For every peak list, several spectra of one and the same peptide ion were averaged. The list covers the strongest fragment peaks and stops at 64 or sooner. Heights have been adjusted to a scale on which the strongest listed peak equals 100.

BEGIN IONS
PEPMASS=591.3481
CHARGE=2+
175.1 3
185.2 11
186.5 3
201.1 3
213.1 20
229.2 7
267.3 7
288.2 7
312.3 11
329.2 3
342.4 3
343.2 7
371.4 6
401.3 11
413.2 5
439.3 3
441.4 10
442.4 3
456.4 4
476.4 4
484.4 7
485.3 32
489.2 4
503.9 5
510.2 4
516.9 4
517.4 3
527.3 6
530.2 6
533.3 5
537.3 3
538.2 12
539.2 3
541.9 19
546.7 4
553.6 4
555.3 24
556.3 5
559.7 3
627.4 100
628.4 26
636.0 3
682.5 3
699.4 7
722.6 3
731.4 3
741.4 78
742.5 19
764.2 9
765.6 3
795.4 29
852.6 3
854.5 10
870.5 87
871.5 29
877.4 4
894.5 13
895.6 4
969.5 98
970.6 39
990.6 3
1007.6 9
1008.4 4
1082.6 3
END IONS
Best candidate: VLVENPELIR
ID confidence: 99%
Mods: none | Formula: C53H92N14O16 | Share of listed intensity explained: 82% | Bond coverage: 9 of 9 | Protein match: Homocysteine S-methyltransferase (mmuM, Q47690) | Residues: 43-52 | Taxon: Escherichia coli | Order not shown by the fragments: none
Annotated peaks: 175.1 is y1+, 288.2 is y2+, 401.3 is y3+, 530.2 is y4+, 627.4 is y5+, 741.4 is y6+, 371.4 is y6++, 870.5 is y7+, 969.5 is y8+, 485.3 is y8++, 1082.6 is y9+, 541.9 is y9++, 213.1 is b2+, 312.3 is b3+, 441.4 is b4+, 555.3 is b5+, 894.5 is b8+, 1007.6 is b9+, 537.3 is b5-H2O+, 538.2 is b5-NH3+, 877.4 is b8-NH3+, 990.6 is b9-NH3+, 185.2 is a2+, 413.2 is a4+, 527.3 is a5+, 442.4 is b4+ isotope, 539.2 is b5-NH3+ isotope, 556.3 is b5+ isotope, 628.4 is y5+ isotope, 742.5 is y6+ isotope, 871.5 is y7+ isotope, 895.6 is b8+ isotope, 970.6 is y8+ isotope, 1008.4 is b9+ isotope

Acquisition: The sample was prepared from Escherichia coli. The experiment used CID for fragmentation. Fragment tolerance: 0.5 m/z.